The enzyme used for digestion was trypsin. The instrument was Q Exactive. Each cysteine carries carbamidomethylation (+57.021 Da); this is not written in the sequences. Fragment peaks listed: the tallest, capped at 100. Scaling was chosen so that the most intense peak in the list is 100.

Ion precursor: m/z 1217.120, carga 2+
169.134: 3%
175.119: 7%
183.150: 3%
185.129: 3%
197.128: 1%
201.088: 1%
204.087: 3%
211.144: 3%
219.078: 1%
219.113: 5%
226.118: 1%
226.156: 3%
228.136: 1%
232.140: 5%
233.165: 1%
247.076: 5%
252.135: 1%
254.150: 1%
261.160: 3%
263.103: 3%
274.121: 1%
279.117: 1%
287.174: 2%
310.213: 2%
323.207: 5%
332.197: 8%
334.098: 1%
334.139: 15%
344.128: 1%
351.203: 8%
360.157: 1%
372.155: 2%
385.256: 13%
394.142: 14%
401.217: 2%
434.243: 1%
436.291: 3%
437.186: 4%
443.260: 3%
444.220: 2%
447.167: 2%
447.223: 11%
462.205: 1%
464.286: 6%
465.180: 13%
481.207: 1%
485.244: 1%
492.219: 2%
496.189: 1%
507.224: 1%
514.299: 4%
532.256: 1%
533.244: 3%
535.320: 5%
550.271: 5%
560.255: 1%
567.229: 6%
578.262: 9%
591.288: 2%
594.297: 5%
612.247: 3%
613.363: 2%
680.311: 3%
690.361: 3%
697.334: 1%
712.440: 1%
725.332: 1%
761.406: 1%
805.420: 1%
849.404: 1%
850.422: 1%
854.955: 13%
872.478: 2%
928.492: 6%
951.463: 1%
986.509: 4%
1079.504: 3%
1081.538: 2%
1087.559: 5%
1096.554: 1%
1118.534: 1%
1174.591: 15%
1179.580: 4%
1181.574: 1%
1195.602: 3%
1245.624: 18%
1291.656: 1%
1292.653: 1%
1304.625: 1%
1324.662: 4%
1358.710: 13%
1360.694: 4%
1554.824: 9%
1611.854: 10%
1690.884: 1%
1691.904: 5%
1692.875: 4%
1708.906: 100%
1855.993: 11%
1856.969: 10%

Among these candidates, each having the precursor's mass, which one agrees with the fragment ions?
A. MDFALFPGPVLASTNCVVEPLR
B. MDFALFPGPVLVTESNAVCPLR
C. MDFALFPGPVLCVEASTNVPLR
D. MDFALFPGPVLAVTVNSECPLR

Option A: MDFALFPGPVLASTNCVVEPLR.

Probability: 99%
Annotation: internal-PV-CO 169.134, y(1) 175.119, internal-PL-CO 183.150, internal-AL 185.129, internal-PV 197.128, internal-PL 211.144, a(2) 219.078, internal-FA 219.113, internal-LF-CO 233.165, b(2) 247.076, internal-PGP 252.135, internal-GPV 254.150, internal-LF 261.160, internal-DF 263.103, internal-PVL 310.213, internal-FAL 332.197, internal-DFA 334.139, internal-PGPV 351.203, y(3) 385.256, b(3) 394.142, a(4) 437.186, b(4)-H2O 447.167, internal-DFAL 447.223, internal-PGPVL 464.286, b(4) 465.180, y(4) 514.299, a(5) 550.271, b(5)-H2O 560.255, b(5) 578.262, y(5) 613.363, a(6) 697.334, y(6) 712.440, b(6) 725.332, y(16)++ 854.955, y(17)++ 928.492, y(8) 986.509, y(9) 1087.559, y(10) 1174.591, y(11) 1245.624, y(12) 1358.710, y(14) 1554.824, y(15) 1611.854, y(16)-H2O 1690.884, y(16) 1708.906, y(17) 1855.993